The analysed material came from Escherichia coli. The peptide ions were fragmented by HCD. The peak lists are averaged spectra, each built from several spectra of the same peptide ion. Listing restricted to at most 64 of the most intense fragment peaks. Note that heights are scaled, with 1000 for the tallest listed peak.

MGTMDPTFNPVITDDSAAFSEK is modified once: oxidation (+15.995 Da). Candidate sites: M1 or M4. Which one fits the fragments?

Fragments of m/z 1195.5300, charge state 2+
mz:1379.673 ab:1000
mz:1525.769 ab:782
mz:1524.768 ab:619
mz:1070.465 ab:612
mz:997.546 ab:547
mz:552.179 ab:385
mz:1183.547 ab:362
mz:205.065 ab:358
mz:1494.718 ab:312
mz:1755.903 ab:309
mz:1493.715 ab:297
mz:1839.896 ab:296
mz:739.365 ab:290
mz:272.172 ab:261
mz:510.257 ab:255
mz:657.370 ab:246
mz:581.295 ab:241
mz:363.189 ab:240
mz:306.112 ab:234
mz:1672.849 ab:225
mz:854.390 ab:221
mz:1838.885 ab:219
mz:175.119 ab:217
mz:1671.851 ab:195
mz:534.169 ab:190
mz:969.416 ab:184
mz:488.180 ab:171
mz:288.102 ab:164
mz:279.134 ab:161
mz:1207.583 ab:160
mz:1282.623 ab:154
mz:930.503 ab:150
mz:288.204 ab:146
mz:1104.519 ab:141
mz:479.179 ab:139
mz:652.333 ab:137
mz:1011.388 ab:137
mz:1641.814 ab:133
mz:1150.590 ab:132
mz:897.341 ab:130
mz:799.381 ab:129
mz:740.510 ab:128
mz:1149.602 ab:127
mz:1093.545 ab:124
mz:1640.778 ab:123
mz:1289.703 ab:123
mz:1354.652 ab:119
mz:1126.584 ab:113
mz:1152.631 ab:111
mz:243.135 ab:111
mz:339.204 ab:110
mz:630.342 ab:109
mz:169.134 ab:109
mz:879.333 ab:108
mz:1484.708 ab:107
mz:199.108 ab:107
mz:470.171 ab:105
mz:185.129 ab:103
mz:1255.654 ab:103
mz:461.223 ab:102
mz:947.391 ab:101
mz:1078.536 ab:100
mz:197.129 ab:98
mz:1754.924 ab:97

The modification lies on M1, hence M[Oxidation]GTMDPTFNPVITDDSAAFSEK. M1, not M4, is consistent with b_2 at 205.065 and b_3 at 306.112.

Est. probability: 0.99
Matched peaks: 169.134 int PV-CO, 197.129 int PV, 199.108 int PT, 205.065 b_2, 288.102 b_3-H2O, 306.112 b_3, 363.189 y_3, 488.180 b_5-CH4SO, 510.257 y_4, 534.169 b_5-H2O, 552.179 b_5, 581.295 y_5, 652.333 y_6, 739.365 y_7, 854.390 y_8, 879.333 b_8-H2O, 897.341 b_8, 947.391 b_9-CH4SO, 969.416 y_9, 1011.388 b_9, 1070.465 y_10, 1183.547 y_11, 1282.623 y_12, 1379.673 y_13, 1493.715 y_14, 1494.718 y_14 13C, 1640.778 y_15, 1838.885 y_17, 1839.896 y_17 13C